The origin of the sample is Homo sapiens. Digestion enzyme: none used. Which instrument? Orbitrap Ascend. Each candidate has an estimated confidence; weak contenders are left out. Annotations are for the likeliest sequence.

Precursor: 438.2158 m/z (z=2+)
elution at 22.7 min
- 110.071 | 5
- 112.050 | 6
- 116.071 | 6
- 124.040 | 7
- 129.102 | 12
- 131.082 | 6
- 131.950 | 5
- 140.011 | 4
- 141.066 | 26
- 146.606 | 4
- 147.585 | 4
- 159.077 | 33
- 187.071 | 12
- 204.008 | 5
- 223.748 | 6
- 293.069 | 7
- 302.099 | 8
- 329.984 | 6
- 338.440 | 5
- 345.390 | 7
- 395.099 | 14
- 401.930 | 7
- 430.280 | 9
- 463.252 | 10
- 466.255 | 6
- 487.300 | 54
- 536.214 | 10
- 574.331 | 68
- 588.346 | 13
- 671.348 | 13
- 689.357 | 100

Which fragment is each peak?
159.077,a2
187.071,b2
302.099,b3
430.280,y4
487.300,y5
574.331,y6
671.348,y7-H2O
689.357,y7

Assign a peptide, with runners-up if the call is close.
GEDSGARAL (almost certain)

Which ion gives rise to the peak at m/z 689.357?
m/z: 689.357 | Ion: y7 | Description: the last 7 residues (DSGARAL), charge 1+

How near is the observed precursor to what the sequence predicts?
With a calculated m/z of 438.2145, the error comes to +3.0 ppm.

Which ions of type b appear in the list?
b2 and b3.

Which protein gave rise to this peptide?
Forkhead box protein K1 (FOXK1, P85037), residues 5 to 13.